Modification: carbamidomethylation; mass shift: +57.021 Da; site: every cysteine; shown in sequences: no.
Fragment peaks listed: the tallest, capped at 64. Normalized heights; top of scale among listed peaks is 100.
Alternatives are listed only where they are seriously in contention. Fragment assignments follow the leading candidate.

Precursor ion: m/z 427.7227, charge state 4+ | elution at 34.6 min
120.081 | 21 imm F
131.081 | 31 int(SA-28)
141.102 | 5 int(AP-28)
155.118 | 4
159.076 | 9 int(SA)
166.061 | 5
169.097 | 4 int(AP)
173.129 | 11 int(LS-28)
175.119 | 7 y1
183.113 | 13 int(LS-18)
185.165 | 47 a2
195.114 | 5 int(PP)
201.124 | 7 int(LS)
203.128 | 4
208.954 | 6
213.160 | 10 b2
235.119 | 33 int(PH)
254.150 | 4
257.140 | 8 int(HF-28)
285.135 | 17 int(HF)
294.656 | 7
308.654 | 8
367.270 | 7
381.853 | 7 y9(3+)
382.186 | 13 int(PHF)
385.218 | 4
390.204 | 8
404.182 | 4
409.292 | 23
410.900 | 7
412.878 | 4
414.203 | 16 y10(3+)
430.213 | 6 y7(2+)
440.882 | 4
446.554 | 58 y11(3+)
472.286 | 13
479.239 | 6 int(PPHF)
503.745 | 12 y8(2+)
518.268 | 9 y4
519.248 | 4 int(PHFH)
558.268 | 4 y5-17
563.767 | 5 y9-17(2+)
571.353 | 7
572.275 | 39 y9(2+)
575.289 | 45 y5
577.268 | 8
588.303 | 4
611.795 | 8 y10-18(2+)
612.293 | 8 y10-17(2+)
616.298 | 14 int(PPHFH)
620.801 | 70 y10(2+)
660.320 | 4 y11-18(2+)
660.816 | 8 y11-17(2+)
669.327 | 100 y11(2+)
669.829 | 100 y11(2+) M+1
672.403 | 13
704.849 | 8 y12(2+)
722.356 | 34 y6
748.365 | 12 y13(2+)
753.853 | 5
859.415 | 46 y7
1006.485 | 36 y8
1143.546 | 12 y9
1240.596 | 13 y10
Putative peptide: VLSAPPHFHFGQTNR
Chance of being right: 99%
Modifications: none
Chemical formula: C78H114N24O20
Calculated monoisotopic mass: 1706.8641 Da

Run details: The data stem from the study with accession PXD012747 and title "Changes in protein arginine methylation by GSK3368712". Sampled organism(s): Homo sapiens. Cleavage enzyme: trypsin. Fragmentation = HCD.